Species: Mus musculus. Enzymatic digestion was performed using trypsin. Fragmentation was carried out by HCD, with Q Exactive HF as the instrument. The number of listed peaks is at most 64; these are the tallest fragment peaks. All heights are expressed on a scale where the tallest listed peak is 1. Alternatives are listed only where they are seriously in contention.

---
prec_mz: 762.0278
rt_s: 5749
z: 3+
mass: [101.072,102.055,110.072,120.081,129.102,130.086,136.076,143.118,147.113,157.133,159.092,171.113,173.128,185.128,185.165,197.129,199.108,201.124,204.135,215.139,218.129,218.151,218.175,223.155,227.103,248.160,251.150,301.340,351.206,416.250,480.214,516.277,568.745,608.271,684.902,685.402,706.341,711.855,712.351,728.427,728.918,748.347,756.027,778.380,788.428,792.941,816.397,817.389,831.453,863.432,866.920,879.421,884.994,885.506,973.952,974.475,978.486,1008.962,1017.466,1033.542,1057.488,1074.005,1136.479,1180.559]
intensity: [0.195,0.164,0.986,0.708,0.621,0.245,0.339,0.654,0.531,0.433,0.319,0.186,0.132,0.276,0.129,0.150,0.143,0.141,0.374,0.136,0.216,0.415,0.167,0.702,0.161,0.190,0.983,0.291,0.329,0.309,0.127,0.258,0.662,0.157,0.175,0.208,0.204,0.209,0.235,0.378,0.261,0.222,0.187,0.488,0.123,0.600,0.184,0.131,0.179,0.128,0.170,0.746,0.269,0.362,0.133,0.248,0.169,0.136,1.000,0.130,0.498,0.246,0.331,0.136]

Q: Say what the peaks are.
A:
879.421,y8
120.081,Imm-F
143.118,a2
129.102,y1-H2O
147.113,y1
1057.488,y18++
778.380,y7
351.206,b4-H2O
159.092,Imm-W
130.086,y1-NH3
748.347,internal-PTDRFM
101.072,Imm-Q
248.160,y2
756.027,precursor-H2O+++
171.113,b2
978.486,y9
102.055,Imm-E
608.271,y5
1180.559,y11
1008.962,y17++
480.214,y4

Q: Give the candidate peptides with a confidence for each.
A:
  GLPTDRFMWSDVTGLQECTK (very strong, 99%)

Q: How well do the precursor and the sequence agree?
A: m/z calculated: 762.0294. Resulting error: -2.1 ppm.

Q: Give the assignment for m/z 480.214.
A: m/z 480.214 is labelled y4, which refers to the last 4 residues (ECTK), charge 1+.

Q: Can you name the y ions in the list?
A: y1, y2, y4, y5, y7, y8, y9, y11, y17 and y18.

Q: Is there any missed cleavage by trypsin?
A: 1, C-terminal to R6.